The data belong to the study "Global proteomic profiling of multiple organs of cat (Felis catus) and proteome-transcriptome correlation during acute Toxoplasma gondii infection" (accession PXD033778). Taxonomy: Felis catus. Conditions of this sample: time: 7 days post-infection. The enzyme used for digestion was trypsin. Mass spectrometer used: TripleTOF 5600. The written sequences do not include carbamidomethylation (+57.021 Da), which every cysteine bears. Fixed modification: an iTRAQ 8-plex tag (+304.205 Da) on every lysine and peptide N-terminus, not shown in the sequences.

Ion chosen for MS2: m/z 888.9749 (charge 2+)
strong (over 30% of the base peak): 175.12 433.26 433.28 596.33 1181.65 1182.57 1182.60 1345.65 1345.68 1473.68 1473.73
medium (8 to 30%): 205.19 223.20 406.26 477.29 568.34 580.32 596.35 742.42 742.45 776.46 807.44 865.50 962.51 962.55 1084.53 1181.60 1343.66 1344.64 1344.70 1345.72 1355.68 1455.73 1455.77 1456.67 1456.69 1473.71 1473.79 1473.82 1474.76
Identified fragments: 175.12 [y1+], 433.26 [b1+], 568.34 [a2+], 580.32 [y4+], 596.33 [b2+], 807.44 [y6+], 1084.53 [b6+], 1181.60 [y9+], 1343.66 [b8-NH3+], 1344.64 [y10+], 1455.77 [b9-H2O+], 1473.79 [b9+]
Interpretation: QYPYNNLYLER (99%)
Elemental formula: C75[13C]7H121N20[15N]O23 | Calculated mass: 1775.9149 Da | Precursor error: +11.4 ppm | Protein: Complex I-ASHI (NMRK1, A0ABI7YWV1) | Residues: 205-215 | Observed mass: 1775.935 Da | Order not shown by the fragments: P3-N5, Y8-L9